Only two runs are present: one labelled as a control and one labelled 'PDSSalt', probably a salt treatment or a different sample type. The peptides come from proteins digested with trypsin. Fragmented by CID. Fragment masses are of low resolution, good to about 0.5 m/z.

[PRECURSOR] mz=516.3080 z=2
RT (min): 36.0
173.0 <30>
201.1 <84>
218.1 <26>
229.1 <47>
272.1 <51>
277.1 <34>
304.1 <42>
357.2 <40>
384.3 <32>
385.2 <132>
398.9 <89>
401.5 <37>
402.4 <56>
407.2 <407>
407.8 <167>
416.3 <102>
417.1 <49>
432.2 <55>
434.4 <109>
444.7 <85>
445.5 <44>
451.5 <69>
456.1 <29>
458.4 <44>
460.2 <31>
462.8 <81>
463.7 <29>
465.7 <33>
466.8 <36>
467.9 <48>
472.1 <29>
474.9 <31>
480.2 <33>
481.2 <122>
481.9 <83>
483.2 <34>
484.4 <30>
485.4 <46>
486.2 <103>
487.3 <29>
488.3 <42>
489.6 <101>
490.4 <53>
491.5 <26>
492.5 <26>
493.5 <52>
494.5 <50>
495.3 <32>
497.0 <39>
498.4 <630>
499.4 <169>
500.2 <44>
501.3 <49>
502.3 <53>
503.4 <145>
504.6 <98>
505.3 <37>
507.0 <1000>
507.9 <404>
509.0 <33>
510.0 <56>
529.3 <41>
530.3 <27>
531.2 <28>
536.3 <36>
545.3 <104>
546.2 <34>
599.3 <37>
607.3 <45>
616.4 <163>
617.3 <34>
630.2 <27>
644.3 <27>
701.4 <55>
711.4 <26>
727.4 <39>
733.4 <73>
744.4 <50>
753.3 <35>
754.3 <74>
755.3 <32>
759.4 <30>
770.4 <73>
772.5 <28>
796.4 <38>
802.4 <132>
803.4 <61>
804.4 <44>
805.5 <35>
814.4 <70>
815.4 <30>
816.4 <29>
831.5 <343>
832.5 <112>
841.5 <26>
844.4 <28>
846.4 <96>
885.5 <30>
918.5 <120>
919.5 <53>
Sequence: ISSQLTAIAK
Estimated probability: 99%
PTMs: none
Calculated mass: 1030.6023 Da
Mass error: -0.8 ppm
Cleavages seen: 9 of 9
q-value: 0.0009
Neutral mass: 1030.601 Da
Order not shown by the fragments: none
Assignments: 218.1 is y2 | 402.4 is y4 | 503.4 is y5 | 616.4 is y6 | 744.4 is y7 | 831.5 is y8 | 918.5 is y9 | 201.1 is b2 | 416.3 is b4 | 529.3 is b5 | 701.4 is b7 | 885.5 is b9 | 384.3 is y4-H2O | 385.2 is y4-NH3 | 486.2 is y5-NH3 | 727.4 is y7-NH3 | 507.0 is prec-H2O(2+) | 487.3 is y5-NH3 isotope | 617.3 is y6 isotope | 832.5 is y8 isotope | 919.5 is y9 isotope